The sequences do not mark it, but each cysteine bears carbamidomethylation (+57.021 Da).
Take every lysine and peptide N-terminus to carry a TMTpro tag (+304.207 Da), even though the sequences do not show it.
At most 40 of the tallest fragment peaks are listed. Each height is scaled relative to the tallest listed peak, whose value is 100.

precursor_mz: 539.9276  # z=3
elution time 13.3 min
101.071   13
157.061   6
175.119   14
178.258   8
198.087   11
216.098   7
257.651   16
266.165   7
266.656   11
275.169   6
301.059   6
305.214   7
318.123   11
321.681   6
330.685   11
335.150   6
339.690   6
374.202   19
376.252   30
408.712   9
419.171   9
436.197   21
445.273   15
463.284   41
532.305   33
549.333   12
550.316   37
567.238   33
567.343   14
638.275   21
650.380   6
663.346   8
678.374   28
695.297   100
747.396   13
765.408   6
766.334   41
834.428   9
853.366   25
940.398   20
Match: ASSQSSAGAMTCR (99%)
PTMs: only the fixed ones
Elemental formula: C56[13C]7H109N19[15N]2O24S2
Cleavages seen: 12 of 12
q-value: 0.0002
Source protein: Myomesin 2 (Myom2, Q14BI5)
Position in protein: 57-69
Neutral mass: 1616.761 Da
Stretches of unproven order: none
Fragment ions:
175.119: y1
335.150: y2
436.197: y3
567.238: y4
638.275: y5
695.297: y6
766.334: y7
853.366: y8
940.398: y9
376.252: b1
463.284: b2
550.316: b3
678.374: b4
765.408: b5
318.123: y2-NH3
419.171: y3-NH3
445.273: b2-H2O
532.305: b3-H2O
747.396: b5-H2O
834.428: b6-H2O
650.380: a4
198.087: internal SQ-H2O
216.098: internal SQ
101.071: imm. Q
305.214: whole tag

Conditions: Organism(s): Mus musculus. The study asks how mutant CHCHD10 drives metabolic rewiring and the mitochondrial integrated stress response in the heart before bioenergetic failure. Heart tissue from CHCHD10 knock-in mutant mice and wild-type controls was profiled by proteomics. Recorded for this sample: material: heart. Proteolysis: trypsin. Instrument: Orbitrap Fusion Lumos (fragmentation by HCD).